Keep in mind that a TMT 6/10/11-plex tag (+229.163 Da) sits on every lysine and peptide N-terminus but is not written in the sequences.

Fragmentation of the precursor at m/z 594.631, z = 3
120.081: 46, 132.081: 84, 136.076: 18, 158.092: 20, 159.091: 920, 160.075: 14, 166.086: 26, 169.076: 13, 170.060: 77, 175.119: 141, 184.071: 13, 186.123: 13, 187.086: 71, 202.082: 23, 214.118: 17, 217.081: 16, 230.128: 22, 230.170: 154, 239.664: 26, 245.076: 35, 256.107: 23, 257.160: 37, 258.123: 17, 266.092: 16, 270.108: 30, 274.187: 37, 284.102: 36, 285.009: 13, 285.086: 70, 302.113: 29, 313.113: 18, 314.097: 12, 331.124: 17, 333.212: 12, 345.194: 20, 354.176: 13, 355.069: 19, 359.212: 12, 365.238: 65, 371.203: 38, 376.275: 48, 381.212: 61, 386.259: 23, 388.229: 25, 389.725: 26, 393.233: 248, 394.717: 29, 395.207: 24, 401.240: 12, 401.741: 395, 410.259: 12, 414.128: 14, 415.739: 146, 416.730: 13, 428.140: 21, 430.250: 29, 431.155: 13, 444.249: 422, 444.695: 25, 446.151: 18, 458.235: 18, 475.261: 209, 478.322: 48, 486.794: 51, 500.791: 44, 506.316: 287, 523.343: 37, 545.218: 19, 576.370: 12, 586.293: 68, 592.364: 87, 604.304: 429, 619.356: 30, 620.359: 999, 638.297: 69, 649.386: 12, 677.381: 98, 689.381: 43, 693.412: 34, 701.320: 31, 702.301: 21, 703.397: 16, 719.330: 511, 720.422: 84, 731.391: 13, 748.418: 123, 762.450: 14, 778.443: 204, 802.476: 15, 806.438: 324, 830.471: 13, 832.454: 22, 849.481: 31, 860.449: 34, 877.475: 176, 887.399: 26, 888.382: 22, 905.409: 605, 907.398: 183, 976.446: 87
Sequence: YINWAWDESNVR
Reliability: very high
Molecular formula: C79[13C]4H117N20[15N]O23
Theoretical neutral mass: 1780.8736 Da
Bonds covered: 11 of 11
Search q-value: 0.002
Stretches of unproven order: none
Interpreted peaks:
Imm-Y 136.076
y1-NH3 158.092
Imm-W 159.091
y1 175.119
internal-SN-H2O 184.071
internal-NV-CO 186.123
internal-SN 202.082
internal-NV 214.118
internal-ES 217.081
internal-WA-CO 230.128
whole tag 230.170
internal-DE 245.076
y2-NH3 257.160
internal-WA 258.123
y2 274.187
internal-WD 302.113
internal-ESN-H2O 313.113
internal-ESN 331.124
a1 365.238
y3-NH3 371.203
y3 388.229
b1 393.233
internal-WDE 431.155
y7-NH3 2+ 444.695
internal-DESN 446.151
y4-NH3 458.235
y4 475.261
a2 478.322
b2 506.316
y5-H2O 586.293
a3 592.364
y5 604.304
b3 620.359
y6-H2O 701.320
y6-NH3 702.301
y6 719.330
a4 778.443
b4 806.438
a5 849.481
b5-NH3 860.449
b5 877.475
y7-H2O 887.399
y7-NH3 888.382
y7 905.409
y8 976.446

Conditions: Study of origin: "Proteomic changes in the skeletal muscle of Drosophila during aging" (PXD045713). The sample was sourced from Drosophila melanogaster. The sample: run type: fraction series; strain: w1118; material: thorax (skeletal muscle), male; mixed conditions: age 1 week and 8 weeks; fraction: 1. The protein sample was treated with trypsin for digestion. Acquisition: HCD on Orbitrap Fusion.